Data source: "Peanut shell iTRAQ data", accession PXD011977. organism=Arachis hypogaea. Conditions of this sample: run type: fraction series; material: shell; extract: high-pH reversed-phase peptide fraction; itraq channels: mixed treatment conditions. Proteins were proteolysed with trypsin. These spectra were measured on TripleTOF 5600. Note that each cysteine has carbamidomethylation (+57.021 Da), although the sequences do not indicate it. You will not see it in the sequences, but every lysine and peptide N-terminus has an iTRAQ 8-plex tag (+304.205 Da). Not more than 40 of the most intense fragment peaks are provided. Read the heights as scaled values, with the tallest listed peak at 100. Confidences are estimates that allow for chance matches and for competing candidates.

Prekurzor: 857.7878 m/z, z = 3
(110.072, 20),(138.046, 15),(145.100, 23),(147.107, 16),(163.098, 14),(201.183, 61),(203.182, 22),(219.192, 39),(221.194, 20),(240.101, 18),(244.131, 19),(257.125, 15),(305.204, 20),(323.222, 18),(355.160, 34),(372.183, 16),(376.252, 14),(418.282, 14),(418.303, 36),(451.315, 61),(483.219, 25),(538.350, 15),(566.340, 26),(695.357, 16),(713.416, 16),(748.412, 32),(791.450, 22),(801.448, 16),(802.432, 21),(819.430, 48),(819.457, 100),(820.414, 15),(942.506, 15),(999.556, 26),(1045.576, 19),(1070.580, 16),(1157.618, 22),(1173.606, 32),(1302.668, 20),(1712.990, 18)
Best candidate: LNESAPEQQLSAGGATFDK
Estimated confidence: very high
Competing matches: -
Modified residues: only the fixed ones | Formula: C97[13C]14H179N29[15N]2O38 | Precursor mass error: -0.9 ppm | Bonds covered: 11 of 18 | Source protein: MBD domain-containing protein (Ahy_B03g064032, A0A444ZYY7) | Location: 202-220 | Protein's organism: Arachis hypogaea | Neutral mass: 2570.342 Da | Order not fixed by the main ion series: N2-S4, P6-Q8, Q9-L10, G14-T16
Identified fragments: 257.125: int. QQ; 355.160: int. PEQ; 418.303: b_1; 451.315: y_1; 483.219: int. PEQQ; 566.340: y_2; 713.416: y_3; 748.412: b_4; 801.448: b_5-H2O; 802.432: b_5-NH3; 819.430: y_13-H2O²⁺; 819.457: b_5; 942.506: y_6; 999.556: y_7; 1070.580: y_8; 1157.618: y_9; 1173.606: b_8